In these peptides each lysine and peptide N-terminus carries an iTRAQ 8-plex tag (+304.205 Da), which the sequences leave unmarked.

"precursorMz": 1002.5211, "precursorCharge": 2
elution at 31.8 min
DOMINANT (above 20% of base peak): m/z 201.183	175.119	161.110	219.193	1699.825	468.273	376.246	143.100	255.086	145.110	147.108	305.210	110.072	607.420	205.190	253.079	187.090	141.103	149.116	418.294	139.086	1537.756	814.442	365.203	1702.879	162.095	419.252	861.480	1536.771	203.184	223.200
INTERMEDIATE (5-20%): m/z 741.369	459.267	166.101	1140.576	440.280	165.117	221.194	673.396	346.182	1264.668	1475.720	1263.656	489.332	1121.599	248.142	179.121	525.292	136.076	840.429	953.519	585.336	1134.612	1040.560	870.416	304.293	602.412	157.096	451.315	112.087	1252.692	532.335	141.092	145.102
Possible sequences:
  YGTDEQSFVTILGNR [99%]
Monoisotopic mass: 2003.0267 Da | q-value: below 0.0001 | Order not fixed by the main ion series: T3-D4, Q6-V9, T10-I11, G13-N14
Peak identities:
R-17 immonium: 112.087
Y immonium: 136.076
y1: 175.119
intact tag: 305.210
y3: 346.182
a1: 440.280
y4: 459.267
b1: 468.273
b2: 525.292
y6: 673.396
b4: 741.369
b5: 870.416
y10: 1134.612
y11: 1263.656
y11 iso1: 1264.668
y14: 1536.771

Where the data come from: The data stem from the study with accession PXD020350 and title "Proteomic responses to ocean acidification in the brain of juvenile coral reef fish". Origin (species): Acanthochromis polyacanthus. Sample details: material: whole brain; time: juvenile, 5 weeks old; extract: protein, tryptic peptides, SCX fractionated; mixed channels: control and elevated CO2 (short-term, long-term, inter-generational) for sensitive and tolerant parental phenotypes. The proteins were cleaved with trypsin. The mass spectrometer was Q Exactive HF.